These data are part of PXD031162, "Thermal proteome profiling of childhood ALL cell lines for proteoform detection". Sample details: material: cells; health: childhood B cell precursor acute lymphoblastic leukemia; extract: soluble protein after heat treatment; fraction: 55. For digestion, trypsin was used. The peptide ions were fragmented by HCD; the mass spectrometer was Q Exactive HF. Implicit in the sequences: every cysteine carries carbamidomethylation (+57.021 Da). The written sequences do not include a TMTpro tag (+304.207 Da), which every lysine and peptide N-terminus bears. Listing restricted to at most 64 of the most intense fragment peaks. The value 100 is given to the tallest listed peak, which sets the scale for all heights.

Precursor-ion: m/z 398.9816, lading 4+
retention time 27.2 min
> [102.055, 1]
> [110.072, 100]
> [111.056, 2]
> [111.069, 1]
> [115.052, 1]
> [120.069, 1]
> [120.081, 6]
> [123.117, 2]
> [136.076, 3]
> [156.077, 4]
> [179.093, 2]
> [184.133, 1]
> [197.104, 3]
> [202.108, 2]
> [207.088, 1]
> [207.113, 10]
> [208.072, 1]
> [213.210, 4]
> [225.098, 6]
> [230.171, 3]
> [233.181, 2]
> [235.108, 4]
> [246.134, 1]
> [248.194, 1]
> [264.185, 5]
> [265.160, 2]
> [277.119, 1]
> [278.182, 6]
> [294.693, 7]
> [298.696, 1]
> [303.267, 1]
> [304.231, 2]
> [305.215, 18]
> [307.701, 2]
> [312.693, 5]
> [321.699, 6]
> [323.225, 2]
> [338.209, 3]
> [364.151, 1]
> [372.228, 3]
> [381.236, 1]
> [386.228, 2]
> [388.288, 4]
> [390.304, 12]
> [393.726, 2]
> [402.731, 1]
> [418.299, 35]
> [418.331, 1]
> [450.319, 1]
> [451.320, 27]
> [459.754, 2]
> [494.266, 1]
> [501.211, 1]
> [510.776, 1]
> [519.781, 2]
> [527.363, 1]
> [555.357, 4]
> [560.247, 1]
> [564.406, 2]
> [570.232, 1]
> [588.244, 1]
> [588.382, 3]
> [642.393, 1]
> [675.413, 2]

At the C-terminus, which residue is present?
Lysine, i.e. K.

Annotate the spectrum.
102.06: Imm-E, 110.07: Imm-H, 120.08: Imm-F, 197.10: internal-HS-CO, 207.09: internal-HS-H2O, 207.11: internal-SF-CO, 225.10: internal-HS, 235.11: internal-SF, 277.12: internal-FE, 278.18: b2++, 294.69: y2++, 305.22: tag ion, 312.69: b3-H2O++, 321.70: b3++, 338.21: y3++, 364.15: internal-SFE, 386.23: b4-H2O++, 390.30: a1, 393.73: y4-H2O++, 402.73: y4++, 418.30: b1, 451.32: y1, 459.75: b5++, 494.27: b6-H2O++, 501.21: internal-HSFE, 510.78: y6-H2O++, 519.78: y6++, 527.36: a2, 555.36: b2, 588.38: y2, 642.39: b3, 675.41: y3

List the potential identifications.
LHSFESHK (very strong)